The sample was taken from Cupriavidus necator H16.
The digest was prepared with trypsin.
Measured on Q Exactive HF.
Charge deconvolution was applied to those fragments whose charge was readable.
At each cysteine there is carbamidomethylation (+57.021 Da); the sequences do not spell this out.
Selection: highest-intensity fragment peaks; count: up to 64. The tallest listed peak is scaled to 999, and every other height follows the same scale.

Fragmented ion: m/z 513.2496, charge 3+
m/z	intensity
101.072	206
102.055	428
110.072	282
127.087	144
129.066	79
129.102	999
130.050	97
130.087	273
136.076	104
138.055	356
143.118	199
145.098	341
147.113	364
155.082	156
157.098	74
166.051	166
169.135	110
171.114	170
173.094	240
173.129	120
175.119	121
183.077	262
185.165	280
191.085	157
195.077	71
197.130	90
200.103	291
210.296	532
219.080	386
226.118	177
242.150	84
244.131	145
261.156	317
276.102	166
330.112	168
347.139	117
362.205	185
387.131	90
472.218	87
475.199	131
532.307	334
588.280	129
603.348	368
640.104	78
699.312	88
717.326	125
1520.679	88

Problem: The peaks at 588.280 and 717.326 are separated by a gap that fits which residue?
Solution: Gap 129.046: glutamate (E), residue mass 129.043.

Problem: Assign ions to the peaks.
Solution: 147.113 = y1 +K; 261.156 = y2 +N; 362.205 = y3 +T; 532.307 = y5 +GL; 603.348 = y6 +A; 200.103 = b2 +AQ; 347.139 = b3 +M[Oxidation]; 475.199 = b5 +AG; 588.280 = b6 +L; 717.326 = b7 +E; 129.102 = y1-H2O; 130.087 = y1-NH3; 244.131 = y2-NH3; 173.094 = y3-NH3++; 183.077 = b2-NH3; 330.112 = b3-NH3; 699.312 = b7-H2O; 242.150 = int(AGL); 276.102 = int(M[Oxidation]AG); 101.072 = imm. Q; 102.055 = imm. E

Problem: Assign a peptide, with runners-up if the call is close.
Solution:
  AQM[Oxidation]AGLEAM[Oxidation]AGLTNK	99%

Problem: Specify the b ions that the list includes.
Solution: b2, b3, b5, b6 and b7.

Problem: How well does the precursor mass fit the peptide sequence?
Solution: A theoretical m/z of 513.2498 puts the error at -0.4 ppm.

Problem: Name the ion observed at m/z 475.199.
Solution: The peak at m/z 475.199 is the ion b5, which here means the first 5 residues (AQMAG), charge 1+.